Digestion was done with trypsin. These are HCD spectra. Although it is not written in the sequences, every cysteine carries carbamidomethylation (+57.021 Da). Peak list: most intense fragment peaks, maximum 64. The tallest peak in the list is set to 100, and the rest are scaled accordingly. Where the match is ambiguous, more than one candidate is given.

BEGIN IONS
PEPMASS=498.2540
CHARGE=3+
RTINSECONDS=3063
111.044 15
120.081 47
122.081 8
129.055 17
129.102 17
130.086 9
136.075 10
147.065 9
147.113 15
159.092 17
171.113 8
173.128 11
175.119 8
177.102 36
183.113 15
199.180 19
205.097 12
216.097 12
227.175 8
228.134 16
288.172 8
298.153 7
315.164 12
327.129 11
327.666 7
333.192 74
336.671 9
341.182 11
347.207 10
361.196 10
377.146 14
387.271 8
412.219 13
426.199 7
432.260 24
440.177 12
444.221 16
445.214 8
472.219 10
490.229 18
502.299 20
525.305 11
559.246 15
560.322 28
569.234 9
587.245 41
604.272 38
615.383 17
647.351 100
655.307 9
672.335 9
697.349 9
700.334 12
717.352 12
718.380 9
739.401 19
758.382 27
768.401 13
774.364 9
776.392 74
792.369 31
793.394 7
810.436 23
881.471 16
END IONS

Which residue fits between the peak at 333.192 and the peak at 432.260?
The interval measures 99.068 and matches valine (V), residue mass 99.068.

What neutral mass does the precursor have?
The expression (m/z − 1.00728) × 3 evaluates to 1491.740 Da.

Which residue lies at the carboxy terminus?
Lysine, i.e. K.

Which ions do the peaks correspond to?
immonium F at 120.081, y1-H2O at 129.102, y1-NH3 at 130.086, y1 at 147.113, immonium W at 159.092, b2 at 171.113, internal-GF-CO at 177.102, internal-GF at 205.097, internal-SGA at 216.097, b3 at 228.134, internal-SGAV at 315.164, y2 at 333.192, internal-FDN at 377.146, y3 at 432.260, b5-H2O at 472.219, b5 at 490.229, y5 at 560.322, b6-NH3 at 587.245, b6 at 604.272, y6 at 647.351, b7-NH3 at 700.334, b7 at 717.352, y7-H2O at 758.382, y7 at 776.392

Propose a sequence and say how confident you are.
LGGFDNIESGAVWK (99%)

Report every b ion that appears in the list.
b2, b3, b5, b6 and b7.